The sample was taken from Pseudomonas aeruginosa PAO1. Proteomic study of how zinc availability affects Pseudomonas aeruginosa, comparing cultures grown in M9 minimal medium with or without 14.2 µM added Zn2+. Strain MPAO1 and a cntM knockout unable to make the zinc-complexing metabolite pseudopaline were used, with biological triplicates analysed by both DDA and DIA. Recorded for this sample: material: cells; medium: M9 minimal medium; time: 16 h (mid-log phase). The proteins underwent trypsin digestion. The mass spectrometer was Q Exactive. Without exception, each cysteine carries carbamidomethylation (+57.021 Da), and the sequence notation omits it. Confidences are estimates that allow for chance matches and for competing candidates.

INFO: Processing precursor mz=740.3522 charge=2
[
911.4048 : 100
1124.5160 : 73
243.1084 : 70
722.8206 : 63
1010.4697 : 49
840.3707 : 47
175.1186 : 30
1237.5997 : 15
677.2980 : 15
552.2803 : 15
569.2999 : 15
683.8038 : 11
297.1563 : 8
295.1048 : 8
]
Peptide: GGQLNVAYNCIDR
ID confidence: firm, 99%
Next best: none found
Mods: only the fixed ones
Formula: C61H98N20O21S
Share of listed intensity explained: 83%
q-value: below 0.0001
Protein: Acetyl-coenzyme A synthetase 2 (acsA2, Q9HV66)
Location: 71-83
Protein's organism: Pseudomonas aeruginosa
Fragment assignments: y7+ 911.4048, y9+ 1124.5160, b3+ 243.1084, y8+ 1010.4697, y6+ 840.3707, y1+ 175.1186, y10+ 1237.5997, y5+ 677.2980, b6-NH3+ 552.2803, b6+ 569.2999